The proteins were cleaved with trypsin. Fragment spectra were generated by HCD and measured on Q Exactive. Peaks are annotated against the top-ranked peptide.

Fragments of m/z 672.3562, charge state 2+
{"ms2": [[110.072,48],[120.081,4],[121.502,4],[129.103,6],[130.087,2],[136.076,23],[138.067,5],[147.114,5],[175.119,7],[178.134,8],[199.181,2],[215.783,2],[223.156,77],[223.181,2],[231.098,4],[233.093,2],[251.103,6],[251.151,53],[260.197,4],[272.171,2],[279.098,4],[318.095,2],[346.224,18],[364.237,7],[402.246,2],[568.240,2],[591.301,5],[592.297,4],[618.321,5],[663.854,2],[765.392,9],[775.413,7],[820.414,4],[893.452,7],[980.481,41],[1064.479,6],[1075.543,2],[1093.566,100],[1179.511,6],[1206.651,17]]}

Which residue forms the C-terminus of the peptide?
It is arginine (R).

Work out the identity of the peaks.
y1+ +R at 175.119 | y3+ +QV at 402.246 | y5+ +SE at 618.321 | y6+ +F at 765.392 | y7+ +Q at 893.452 | y8+ +S at 980.481 | y9+ +I at 1093.566 | y10+ +I at 1206.651 | b2+ +HI at 251.151 | b3+ +I at 364.237 | b3-H2O+ at 346.224 | a2+ at 223.156 | imm(H) at 110.072 | imm(F) at 120.081

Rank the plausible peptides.
HIISQFSEQVR (secure, 99%)